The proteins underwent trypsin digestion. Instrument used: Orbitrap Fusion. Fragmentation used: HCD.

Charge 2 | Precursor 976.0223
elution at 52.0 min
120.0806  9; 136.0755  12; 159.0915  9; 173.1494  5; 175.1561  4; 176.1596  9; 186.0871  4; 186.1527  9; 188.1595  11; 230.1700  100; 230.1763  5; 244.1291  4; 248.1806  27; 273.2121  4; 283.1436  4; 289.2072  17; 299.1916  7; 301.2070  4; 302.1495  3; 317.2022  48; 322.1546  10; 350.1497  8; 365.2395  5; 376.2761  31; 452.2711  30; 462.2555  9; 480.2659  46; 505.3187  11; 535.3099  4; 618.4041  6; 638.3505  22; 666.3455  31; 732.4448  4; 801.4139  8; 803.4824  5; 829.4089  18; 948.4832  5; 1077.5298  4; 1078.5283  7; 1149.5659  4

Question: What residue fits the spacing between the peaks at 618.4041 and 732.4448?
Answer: The spacing comes out at 114.0407. That corresponds to asparagine (N), residue mass 114.0429.

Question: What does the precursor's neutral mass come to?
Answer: From (m/z − 1.00728) × 2 we get 1950.030 Da.

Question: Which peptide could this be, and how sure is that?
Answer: [+229.1629]-SYWYFTAANLEK[+229.1629]
Match probability: 99%

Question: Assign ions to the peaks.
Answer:
- 230.1700: whole tag
- 317.2022: b1
- 480.2659: b2
- 666.3455: b3
- 376.2761: y1
- 452.2711: a2
- 638.3505: a3
- 829.4089: b4
- 289.2072: a1
- 136.0755: imm. Y
- 505.3187: y2
- 322.1546: int(YW-CO)
- 120.0806: imm. F
- 159.0915: imm. W
- 462.2555: b2-H2O
- 801.4139: a4
- 350.1497: int(YW)
- 618.4041: y3
- 803.4824: y5
- 186.0871: int(AN)
- 244.1291: int(TAA)
- 732.4448: y4
- 1077.5298: b6

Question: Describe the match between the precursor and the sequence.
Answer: Since the calculated m/z is 976.0219, the error works out to +0.4 ppm.